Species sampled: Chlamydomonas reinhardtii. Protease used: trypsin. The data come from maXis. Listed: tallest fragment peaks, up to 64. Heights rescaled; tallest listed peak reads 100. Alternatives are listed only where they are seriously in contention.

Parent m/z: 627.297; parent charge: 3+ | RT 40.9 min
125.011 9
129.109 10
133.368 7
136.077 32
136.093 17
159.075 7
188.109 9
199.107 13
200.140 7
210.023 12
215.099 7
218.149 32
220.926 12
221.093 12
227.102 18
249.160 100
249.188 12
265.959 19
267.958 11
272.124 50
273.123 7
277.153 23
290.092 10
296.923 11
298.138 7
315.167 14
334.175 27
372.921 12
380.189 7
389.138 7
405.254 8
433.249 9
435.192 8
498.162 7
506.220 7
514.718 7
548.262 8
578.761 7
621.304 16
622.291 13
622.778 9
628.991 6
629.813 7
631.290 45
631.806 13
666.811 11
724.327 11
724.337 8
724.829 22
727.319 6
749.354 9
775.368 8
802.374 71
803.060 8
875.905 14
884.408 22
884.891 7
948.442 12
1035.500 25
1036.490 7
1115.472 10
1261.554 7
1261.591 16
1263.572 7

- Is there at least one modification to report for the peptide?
  Yes. What should be reported: carbamidomethylation on C13.

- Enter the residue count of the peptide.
  Length: 17 residues.

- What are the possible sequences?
  LYGVDAPESAQQC(+57.02)KDAK
Reliability: secure, 99%

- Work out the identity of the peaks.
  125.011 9 ?
129.109 10 ?
133.368 7 ?
136.077 32 imm(Y)
136.093 17 ?
159.075 7 internal-SA
188.109 9 ?
199.107 13 internal-PE-CO
200.140 7 y2-H2O
210.023 12 ?
215.099 7 ?
218.149 32 y2
220.926 12 ?
221.093 12 internal-YG
227.102 18 internal-PE
249.160 100 a2
249.188 12 ?
265.959 19 ?
267.958 11 ?
272.124 50 internal-GVD
273.123 7 ?
277.153 23 b2
290.092 10 ?
296.923 11 ?
298.138 7 internal-APE
315.167 14 y3-H2O
334.175 27 b3
372.921 12 ?
380.189 7 ?
389.138 7 ?
405.254 8 ?
433.249 9 b4
435.192 8 ?
498.162 7 ?
506.220 7 ?
514.718 7 ?
548.262 8 b5
578.761 7 ?
621.304 16 y5
622.291 13 y11-H2O^2
622.778 9 y11-NH3^2
628.991 6 ?
629.813 7 ?
631.290 45 y11^2
631.806 13 ?
666.811 11 y12^2
724.327 11 y13^2
724.337 8 ?
724.829 22 ?
727.319 6 ?
749.354 9 y6
775.368 8 ?
802.374 71 y15^2
803.060 8 ?
875.905 14 ?
884.408 22 ?
884.891 7 ?
948.442 12 y8
1035.500 25 y9
1036.490 7 ?
1115.472 10 ?
1261.554 7 ?
1261.591 16 y11
1263.572 7 ?

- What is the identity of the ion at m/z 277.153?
  m/z 277.153: b2, the first 2 residues (LY), charge 1+.

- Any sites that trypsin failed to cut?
  1, on the C-terminal side of K14.